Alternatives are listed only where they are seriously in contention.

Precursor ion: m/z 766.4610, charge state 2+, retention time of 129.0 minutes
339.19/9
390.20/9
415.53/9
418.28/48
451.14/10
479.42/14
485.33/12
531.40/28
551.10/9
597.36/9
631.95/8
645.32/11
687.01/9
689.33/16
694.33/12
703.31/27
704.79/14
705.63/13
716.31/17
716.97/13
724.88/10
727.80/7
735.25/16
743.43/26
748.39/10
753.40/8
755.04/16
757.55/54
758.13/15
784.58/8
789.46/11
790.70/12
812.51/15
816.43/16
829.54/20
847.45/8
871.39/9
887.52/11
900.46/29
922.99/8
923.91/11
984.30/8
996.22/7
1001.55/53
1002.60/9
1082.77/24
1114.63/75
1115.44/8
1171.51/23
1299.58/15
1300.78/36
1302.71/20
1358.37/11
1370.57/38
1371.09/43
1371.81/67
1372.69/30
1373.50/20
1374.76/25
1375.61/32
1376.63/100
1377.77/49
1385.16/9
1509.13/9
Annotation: {"703.31": "y7+", "816.43": "y8+", "887.52": "y9+", "1001.55": "y10+", "1114.63": "y11+", "418.28": "b1+", "531.40": "b2+", "645.32": "b3+", "716.31": "b4+", "829.54": "b5+", "900.46": "b6+", "1300.78": "b10+", "812.51": "b5-NH3+", "390.20": "a1+", "757.55": "prec-H2O++", "1002.60": "y10+ isotope", "1115.44": "y11+ isotope"}
Possible identities:
* [TMTpro]-LINALASLAEGR - 0.99
Modifications: a TMTpro tag on the N-terminus
Molecular formula: C61[13C]7H119N17[15N]2O20
Calculated mass: 1530.9054 Da
Precursor error: +1.3 ppm
Matched intensity: 35%
Cleavages seen: 7 of 11
Source protein: LisH domain-containing protein ARMC9 (Armc9, Q9D2I5)
Location: 395-406
Taxon: Mus musculus
Measured neutral mass: 1530.907 Da
Order not shown by the fragments: S7-E10, G11-R12

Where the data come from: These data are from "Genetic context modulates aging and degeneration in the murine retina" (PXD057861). Sample origin: Mus musculus. Recorded for this sample: material: retina; mixed conditions: nine mouse strains at 4, 12 and 18 months, both sexes, plus pooled carrier channel. Protease used: trypsin. Run on Orbitrap Eclipse, fragmented with CID. The fragment scans are low resolution (about ±0.5 m/z).